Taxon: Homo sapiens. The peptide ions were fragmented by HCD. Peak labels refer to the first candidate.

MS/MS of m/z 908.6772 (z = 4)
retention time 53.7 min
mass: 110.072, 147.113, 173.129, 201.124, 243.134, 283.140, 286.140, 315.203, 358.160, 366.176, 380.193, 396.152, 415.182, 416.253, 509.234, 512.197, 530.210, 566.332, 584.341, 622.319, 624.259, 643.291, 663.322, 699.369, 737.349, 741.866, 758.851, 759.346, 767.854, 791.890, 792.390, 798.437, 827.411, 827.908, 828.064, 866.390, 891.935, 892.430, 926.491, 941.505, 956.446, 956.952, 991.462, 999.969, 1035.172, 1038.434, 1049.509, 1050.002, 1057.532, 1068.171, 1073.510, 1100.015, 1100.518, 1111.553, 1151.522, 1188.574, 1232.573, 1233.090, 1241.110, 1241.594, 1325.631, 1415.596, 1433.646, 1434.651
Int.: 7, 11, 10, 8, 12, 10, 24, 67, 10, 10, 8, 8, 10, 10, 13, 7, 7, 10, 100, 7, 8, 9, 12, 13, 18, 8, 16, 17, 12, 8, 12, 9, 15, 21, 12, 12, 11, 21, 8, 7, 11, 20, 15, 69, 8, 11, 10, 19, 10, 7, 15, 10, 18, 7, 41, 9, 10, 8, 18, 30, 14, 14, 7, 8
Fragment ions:
| m/z | ion |
|---|---|
| 147.113 | y1 +K |
| 315.203 | y3 +PA |
| 416.253 | y4 +T |
| 584.341 | y6 +PA |
| 699.369 | y7 +D |
| 798.437 | y8 +V |
| 926.491 | y9 +Q |
| 1057.532 | y10 +M |
| 1188.574 | y11 +M |
| 1325.631 | y12 +H |
| 663.322 | y12++ |
| 791.890 | y15++ +TGV |
| 827.411 | y16++ +A |
| 891.935 | y17++ +E |
| 956.446 | y18++ +E |
| 999.969 | y19++ +S |
| 1049.509 | y20++ +V |
| 1100.015 | y21++ +T |
| 1241.110 | y24++ +PGQ |
| 286.140 | b3 +GDL |
| 415.182 | b4 +E |
| 530.210 | b5 +D |
| 643.291 | b6 +L |
| 1038.434 | b9 +EEH |
| 1151.522 | b10 +L |
| 1433.646 | b13 +PGQ |
| 767.854 | b14++ +T |
| 201.124 | y2-NH3 |
| 566.332 | y6-H2O |
| 991.462 | y19-NH3++ |
| 1232.573 | y24-NH3++ |
| 512.197 | b5-H2O |
| 758.851 | b14-H2O++ |
| 759.346 | b14-NH3++ |
| 243.134 | int. LE |
| 283.140 | int. PGQ |
| 358.160 | int. DLE |
| 380.193 | int. EHL |
| 396.152 | int. EEH |
| 509.234 | int. LEEH |
| 110.072 | Imm-H |
| 792.390 | y15++ isotope |
| 827.908 | y16++ isotope |
| 892.430 | y17++ isotope |
| 956.952 | y18++ isotope |
| 1050.002 | y20++ isotope |
| 1100.518 | y21++ isotope |
| 1434.651 | b13 isotope |
Putative peptide: GDLEDLEEHLPGQTVSEEATGVHMMQVDPATPAK (confidence 99%)
Mods: none
Molecular formula: C153H243N41O57S2
Theoretical neutral mass: 3630.6818 Da
Matched intensity: 82%
Bonds covered: 23 of 33